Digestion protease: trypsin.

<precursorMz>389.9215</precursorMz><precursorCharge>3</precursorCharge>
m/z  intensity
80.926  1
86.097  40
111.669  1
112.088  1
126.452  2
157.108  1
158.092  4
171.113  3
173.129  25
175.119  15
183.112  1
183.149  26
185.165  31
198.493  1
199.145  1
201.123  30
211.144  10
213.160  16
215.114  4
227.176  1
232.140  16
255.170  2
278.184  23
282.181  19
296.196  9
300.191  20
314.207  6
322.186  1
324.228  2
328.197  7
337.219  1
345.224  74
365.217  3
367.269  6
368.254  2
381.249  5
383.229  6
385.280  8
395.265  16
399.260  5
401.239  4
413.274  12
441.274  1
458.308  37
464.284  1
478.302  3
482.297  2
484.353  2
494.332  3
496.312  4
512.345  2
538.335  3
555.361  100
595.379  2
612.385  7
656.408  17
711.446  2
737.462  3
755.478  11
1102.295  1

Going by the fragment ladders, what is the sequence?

Converting the precursor at m/z 389.9215 (3+) to neutral mass gives 1166.743 Da.

We read the y series from the C-terminus, starting from water plus a proton (19.018):
y1 175.119: +156.101 = R
y2 232.140: +57.021 = G
y3 345.224: +113.084 = L/I
y4 458.308: +113.084 = L/I
y5 555.361: +97.053 = P
y6 656.408: +101.047 = T
y7 755.478: +99.070 = V
Delta (MH+ - last y): 412.27 = a stretch of undetermined residues

b fragments, read from the N-terminus, starting with one proton (1.007):
b2 213.160: +212.153 = a gap, perhaps L/I + V
b3 300.191: +87.031 = S
b4 413.274: +113.083 = L/I
b5 512.345: +99.071 = V

Partial sequence: {212.153}SLVTPLLGR. I and L are not distinguished.

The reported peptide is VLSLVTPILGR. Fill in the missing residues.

Gap 212.153 -> VL (212.152)
The whole peptide comes to 1166.739 Da, against 1166.743 measured.

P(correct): 0.99
Ion assignments:
175.119 → y1 +R
232.140 → y2 +G
345.224 → y3 +L
458.308 → y4 +I
555.361 → y5 +P
278.184 → y5++
656.408 → y6 +T
755.478 → y7 +V
478.302 → y9++ +SL
213.160 → b2 +VL
300.191 → b3 +S
413.274 → b4 +L
512.345 → b5 +V
157.108 → y1-H2O
158.092 → y1-NH3
215.114 → y2-NH3
328.197 → y3-NH3
538.335 → y5-NH3
737.462 → y7-H2O
282.181 → b3-H2O
395.265 → b4-H2O
494.332 → b5-H2O
595.379 → b6-H2O
185.165 → a2
385.280 → a4
484.353 → a5
171.113 → internal LG
173.129 → internal LS-CO
183.112 → internal LS-H2O
183.149 → internal PI-CO
201.123 → internal LS
211.144 → internal PI
227.176 → internal IL
296.196 → internal LSL-H2O
314.207 → internal LSL
324.228 → internal PIL
381.249 → internal PILG
401.239 → internal SLVT
86.097 → imm L/I
112.088 → imm R-NH3